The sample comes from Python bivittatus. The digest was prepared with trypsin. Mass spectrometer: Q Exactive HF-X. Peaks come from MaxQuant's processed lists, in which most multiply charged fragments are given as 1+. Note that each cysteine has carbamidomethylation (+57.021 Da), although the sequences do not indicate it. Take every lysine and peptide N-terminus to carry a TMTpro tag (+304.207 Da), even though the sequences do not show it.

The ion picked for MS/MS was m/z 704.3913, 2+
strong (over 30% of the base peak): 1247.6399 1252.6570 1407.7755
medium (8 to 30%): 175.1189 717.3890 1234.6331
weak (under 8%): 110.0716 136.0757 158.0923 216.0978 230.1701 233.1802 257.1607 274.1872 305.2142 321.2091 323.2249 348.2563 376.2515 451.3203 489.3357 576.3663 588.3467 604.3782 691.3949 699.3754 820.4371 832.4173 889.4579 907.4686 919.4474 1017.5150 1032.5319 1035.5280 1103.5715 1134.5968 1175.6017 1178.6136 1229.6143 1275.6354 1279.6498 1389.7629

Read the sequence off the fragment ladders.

The neutral mass of the precursor (m/z 704.3913, 2+) is 1406.768 Da.

y ions read from the C-terminal end; the starting point is water plus a proton (19.018):
y1 175.1189: +156.1011 = R
y2 274.1872: +99.0683 = V
y? 588.3467: +314.1595 = a gap, not read here
y? 717.3890: +129.0423 = E
y? 832.4173: +115.0283 = D
y? 919.4474: +87.0301 = S
y? 1032.5319: +113.0845 = L/I
Subtract the last y ion from the whole peptide (MH+): 375.24 = A with the terminal +304.21

Stepping through the b ions from the N-terminus, beginning from a proton (1.007):
b1 376.2515: +375.2442 = A with the terminal +304.21
b2 489.3357: +113.0842 = L/I
b3 576.3663: +87.0306 = S
b4 691.3949: +115.0286 = D
b5 820.4371: +129.0422 = E
b6 907.4686: +87.0315 = S
b7 1035.5280: +128.0594 = Q
b8 1134.5968: +99.0688 = V
Taking water and the last b ion from MH+ leaves 255.17 = tentatively R + V, order unknown

The peptide assignment is ALSDESQVVR, for which the calculated mass is 1406.769 Da. Caveat: nothing in these steps tells L from I.

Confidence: 0.99
Interpreted peaks: 158.0923 y1-NH3+; 175.1189 y1+; 257.1607 y2-NH3+; 274.1872 y2+; 305.2142 cleaved tag; 348.2563 a1+; 376.2515 b1+; 489.3357 b2+; 576.3663 b3+; 588.3467 y5+; 691.3949 b4+; 699.3754 y6-H2O+; 717.3890 y6+; 820.4371 b5+; 832.4173 y7+; 889.4579 b6-H2O+; 907.4686 b6+; 919.4474 y8+; 1017.5150 b7-H2O+; 1032.5319 y9+; 1035.5280 b7+; 1134.5968 b8+; 1407.7755 precursor+